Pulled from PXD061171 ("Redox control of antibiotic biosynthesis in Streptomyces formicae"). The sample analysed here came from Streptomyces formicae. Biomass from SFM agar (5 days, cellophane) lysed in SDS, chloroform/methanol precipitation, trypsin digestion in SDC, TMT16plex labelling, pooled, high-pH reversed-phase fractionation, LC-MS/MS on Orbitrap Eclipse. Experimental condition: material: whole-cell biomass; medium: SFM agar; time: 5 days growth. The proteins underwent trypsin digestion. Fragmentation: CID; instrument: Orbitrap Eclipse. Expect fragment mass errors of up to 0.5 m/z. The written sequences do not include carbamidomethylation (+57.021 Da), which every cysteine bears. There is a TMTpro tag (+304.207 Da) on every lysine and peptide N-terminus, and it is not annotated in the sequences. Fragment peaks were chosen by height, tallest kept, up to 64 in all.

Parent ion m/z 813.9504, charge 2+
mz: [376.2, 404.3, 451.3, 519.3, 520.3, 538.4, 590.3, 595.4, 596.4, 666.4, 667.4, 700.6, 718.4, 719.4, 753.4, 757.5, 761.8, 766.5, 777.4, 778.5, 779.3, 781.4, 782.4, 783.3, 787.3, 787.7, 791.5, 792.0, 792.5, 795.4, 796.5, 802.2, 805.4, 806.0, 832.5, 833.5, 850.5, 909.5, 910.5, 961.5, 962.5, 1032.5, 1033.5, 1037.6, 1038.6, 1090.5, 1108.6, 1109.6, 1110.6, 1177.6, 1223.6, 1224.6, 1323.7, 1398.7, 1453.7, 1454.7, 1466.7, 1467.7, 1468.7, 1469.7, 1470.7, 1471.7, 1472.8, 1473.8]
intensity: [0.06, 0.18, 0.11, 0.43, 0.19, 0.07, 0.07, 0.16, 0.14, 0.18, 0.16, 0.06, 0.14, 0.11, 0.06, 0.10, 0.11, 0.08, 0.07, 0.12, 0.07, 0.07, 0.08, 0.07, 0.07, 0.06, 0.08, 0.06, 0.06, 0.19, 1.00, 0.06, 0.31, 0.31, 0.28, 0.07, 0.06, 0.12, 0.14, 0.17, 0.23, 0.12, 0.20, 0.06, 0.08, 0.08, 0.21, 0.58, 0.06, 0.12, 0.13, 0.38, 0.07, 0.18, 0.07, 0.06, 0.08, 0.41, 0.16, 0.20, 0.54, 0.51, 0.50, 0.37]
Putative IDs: {"VDAQNEAGSK": "99%"}
Chemical formula: C56[13C]14H117N15[15N]4O24; Explained intensity: 29%; Backbone bonds with an ion: 9 of 9; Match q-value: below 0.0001; Protein: Small ribosomal subunit protein uS19 (rpsS, A0A291QE89); Organism: Streptomyces formicae; Residues whose order the peaks leave open: none
Annotated peaks: 451.3 (y(1)) | 538.4 (y(2)) | 595.4 (y(3)) | 666.4 (y(4)) | 795.4 (y(5)) | 909.5 (y(6)) | 1037.6 (y(7)) | 1108.6 (y(8)) | 1223.6 (y(9)) | 404.3 (b(1)) | 519.3 (b(2)) | 590.3 (b(3)) | 718.4 (b(4)) | 832.5 (b(5)) | 961.5 (b(6)) | 1032.5 (b(7)) | 777.4 (y(5)-H2O) | 778.5 (y(5)-NH3) | 1090.5 (y(8)-H2O) | 376.2 (a(1)) | 520.3 (b(2) isotope) | 779.3 (y(5)-NH3 isotope) | 833.5 (b(5) isotope)